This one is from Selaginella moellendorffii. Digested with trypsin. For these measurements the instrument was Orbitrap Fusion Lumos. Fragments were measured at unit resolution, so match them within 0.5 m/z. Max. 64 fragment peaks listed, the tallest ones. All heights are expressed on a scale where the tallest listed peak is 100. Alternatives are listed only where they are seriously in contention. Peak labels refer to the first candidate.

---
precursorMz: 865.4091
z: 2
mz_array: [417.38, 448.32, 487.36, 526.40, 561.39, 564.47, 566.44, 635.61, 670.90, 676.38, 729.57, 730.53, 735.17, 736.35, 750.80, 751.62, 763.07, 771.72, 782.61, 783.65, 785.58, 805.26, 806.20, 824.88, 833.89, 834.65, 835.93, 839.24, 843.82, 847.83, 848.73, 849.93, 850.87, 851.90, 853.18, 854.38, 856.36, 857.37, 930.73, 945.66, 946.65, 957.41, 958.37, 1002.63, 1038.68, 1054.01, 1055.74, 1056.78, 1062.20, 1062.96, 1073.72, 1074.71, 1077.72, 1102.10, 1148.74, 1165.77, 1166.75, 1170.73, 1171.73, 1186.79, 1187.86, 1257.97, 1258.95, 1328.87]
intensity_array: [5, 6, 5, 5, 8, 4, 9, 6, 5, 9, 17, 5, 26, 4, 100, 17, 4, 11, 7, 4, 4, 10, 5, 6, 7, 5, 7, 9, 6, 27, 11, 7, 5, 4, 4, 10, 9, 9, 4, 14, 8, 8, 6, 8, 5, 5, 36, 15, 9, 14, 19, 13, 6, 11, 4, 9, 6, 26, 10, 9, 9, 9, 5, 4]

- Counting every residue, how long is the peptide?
  Number of residues: 14.

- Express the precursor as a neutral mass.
  The neutral mass is 1728.804 Da, from (m/z − 1.00728) × 2.

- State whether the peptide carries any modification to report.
  Yes. To be listed: oxidation on M9.

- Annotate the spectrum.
  - y3, 417.38
- y4, 564.47
- y5, 635.61
- y6, 782.61
- y7, 945.66
- y8, 1073.72
- y9, 1186.79
- y12++, 750.80
- b7, 785.58
- y8-H2O, 1055.74
- b5-H2O, 526.40
- b9-H2O, 1077.72
- b10-H2O, 1148.74
- y6 isotope, 783.65
- y7 isotope, 946.65
- y8-H2O isotope, 1056.78
- y8 isotope, 1074.71

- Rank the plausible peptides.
  ETPSEIQYM(ox)AFEIR
Probability: 0.99

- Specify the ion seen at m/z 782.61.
  The ion at m/z 782.61 is y6, corresponding to the last 6 residues (MAFEIR), charge 1+.

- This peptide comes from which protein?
  C2 domain-containing protein (SELMODRAFT_443351, D8S0M5), residues 107 to 120.

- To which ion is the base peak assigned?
  The peak at m/z 750.80 is assigned to y12++, which represents the last 12 residues (PSEIQYMAFEIR), charge 2+.

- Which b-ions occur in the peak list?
  b7.